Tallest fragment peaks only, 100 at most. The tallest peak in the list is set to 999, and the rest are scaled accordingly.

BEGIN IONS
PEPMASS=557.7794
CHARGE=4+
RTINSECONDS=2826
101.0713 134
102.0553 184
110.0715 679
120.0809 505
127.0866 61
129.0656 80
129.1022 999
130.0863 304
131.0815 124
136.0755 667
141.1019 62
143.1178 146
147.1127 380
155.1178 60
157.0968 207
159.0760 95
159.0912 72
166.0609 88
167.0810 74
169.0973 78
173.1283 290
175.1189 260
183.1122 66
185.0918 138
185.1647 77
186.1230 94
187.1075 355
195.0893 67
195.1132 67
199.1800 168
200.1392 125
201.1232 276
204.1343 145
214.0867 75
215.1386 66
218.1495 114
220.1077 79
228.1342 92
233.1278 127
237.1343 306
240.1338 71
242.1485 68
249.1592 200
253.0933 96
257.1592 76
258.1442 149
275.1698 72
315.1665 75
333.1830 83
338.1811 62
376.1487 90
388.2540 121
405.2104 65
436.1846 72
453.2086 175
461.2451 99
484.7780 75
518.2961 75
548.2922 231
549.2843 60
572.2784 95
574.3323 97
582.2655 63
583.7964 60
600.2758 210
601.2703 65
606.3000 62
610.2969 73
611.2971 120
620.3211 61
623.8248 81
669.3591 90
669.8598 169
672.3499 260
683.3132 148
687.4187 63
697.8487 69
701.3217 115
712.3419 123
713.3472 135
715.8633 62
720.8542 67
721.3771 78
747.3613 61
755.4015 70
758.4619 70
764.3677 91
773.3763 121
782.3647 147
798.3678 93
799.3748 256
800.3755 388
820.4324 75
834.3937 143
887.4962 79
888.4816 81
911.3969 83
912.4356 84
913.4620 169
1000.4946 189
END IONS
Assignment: VHTDFTPSPYDHDSLKLQK, probability 0.99
Calculated mass: 2227.0909 Da; Error: -1.1 ppm; Explained intensity: 41%; Bond coverage: 12 of 18; Protein: SAM and SH3 domain-containing protein 3 (SASH3, O75995); Location: 180-198; Protein's organism: Homo sapiens; Precursor neutral mass: 2227.088 Da
Identified fragments: 147.1127 (y1), 275.1698 (y2), 388.2540 (y3), 484.7780 (y8(2+)), 623.8248 (y10(2+)), 672.3499 (y11(2+)), 715.8633 (y12(2+)), 237.1343 (b2), 338.1811 (b3), 453.2086 (b4), 600.2758 (b5), 701.3217 (b6), 798.3678 (b7), 129.1022 (y1-H2O), 130.0863 (y1-NH3), 257.1592 (y2-H2O), 258.1442 (y2-NH3), 582.2655 (b5-H2O), 683.3132 (b6-H2O), 572.2784 (a5), 376.1487 (internal PYD), 101.0713 (Imm-Q), 110.0715 (Imm-H), 120.0809 (Imm-F), 136.0755 (Imm-Y)

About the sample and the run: The biological material was derived from Homo sapiens. Experimental condition: material: peripheral blood mononuclear cells; treatment: inflammatory stimulation; extract: cytoplasmic protein fraction; method: Q Exactive, shotgun LC-MS/MS. Enzymatic digestion was performed using trypsin. Fragmentation was done with HCD.